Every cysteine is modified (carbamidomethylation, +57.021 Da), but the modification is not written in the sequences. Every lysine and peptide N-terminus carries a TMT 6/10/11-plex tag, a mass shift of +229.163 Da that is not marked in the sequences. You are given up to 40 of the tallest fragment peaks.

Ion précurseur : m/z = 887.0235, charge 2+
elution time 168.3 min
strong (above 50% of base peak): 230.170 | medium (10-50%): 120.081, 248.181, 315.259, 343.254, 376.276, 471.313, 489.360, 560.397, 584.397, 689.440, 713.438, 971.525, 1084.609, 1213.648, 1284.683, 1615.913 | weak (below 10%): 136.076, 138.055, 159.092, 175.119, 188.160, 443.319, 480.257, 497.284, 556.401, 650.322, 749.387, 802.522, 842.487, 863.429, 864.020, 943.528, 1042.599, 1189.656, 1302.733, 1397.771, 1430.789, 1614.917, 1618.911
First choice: LQLET(fo)EIEALK
Chance of being right: 0.90
Runners-up: none in contention
Modified residues: formylation on T5
Monoisotopic mass: 1772.0337 Da
Bond coverage: 10 of 10
Stretches of unproven order: none
Peak annotations:
| m/z | ion |
|---|---|
| 230.170 | tag ion |
| 315.259 | a1 |
| 343.254 | b1 |
| 376.276 | y1 |
| 443.319 | a2 |
| 471.313 | b2 |
| 489.360 | y2 |
| 556.401 | a3 |
| 560.397 | y3 |
| 584.397 | b3 |
| 689.440 | y4 |
| 713.438 | b4 |
| 802.522 | y5 |
| 842.487 | b5 |
| 943.528 | a6 |
| 971.525 | b6 |
| 1042.599 | y7-H2O |
| 1084.609 | b7 |
| 1189.656 | y8 |
| 1213.648 | b8 |
| 1284.683 | b9 |
| 1302.733 | y9 |
| 1397.771 | b10 |
| 1430.789 | y10 |

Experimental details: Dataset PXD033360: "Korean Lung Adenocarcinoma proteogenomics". In terms of species, the sample is from Homo sapiens. Enzymatic digestion was performed using trypsin. Note that the data were acquired on Q Exactive with HCD fragmentation.